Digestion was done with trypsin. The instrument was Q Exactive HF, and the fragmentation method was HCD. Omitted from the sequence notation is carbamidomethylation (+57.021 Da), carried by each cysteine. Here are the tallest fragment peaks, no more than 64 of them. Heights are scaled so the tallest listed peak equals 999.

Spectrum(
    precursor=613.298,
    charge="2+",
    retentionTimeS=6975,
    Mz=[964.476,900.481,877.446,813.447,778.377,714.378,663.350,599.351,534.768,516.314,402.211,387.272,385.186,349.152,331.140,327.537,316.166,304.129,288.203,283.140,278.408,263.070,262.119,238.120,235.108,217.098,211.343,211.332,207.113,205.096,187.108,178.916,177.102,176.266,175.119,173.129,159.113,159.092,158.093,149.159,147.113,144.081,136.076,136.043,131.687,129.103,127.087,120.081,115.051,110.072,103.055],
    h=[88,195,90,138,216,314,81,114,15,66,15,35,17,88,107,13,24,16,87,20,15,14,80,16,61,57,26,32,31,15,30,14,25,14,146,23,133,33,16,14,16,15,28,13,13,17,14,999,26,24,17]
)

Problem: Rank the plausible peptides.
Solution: GGFSVDM[Oxidation]EVLR [0.99]

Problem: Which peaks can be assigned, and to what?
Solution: b2 (115.051); imm. F (120.081); y1-NH3 (158.093); int(SV-CO) (159.113); y1 (175.119); int(GF-CO) (177.102); int(SV) (187.108); int(GF) (205.096); int(FS-CO) (207.113); int(FS-H2O) (217.098); int(FS) (235.108); b3 (262.119); int(DM[Oxidation]) (263.070); y2 (288.203); b4-H2O (331.140); b4 (349.152); y3 (387.272); y4 (516.314); y5-CH4SO (599.351); y5 (663.350); y6-CH4SO (714.378); y6 (778.377); y7-CH4SO (813.447); y7 (877.446); y8-CH4SO (900.481); y8 (964.476)

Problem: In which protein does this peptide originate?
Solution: Synapsin-1 (SYN1, P17600), residues 159 to 169.

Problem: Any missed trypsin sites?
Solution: None.

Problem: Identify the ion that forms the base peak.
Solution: m/z 120.081: imm. F, the immonium ion of phenylalanine.

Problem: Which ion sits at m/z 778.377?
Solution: m/z: 778.377 | Ion: y6 | Description: the last 6 residues (DMEVLR), charge 1+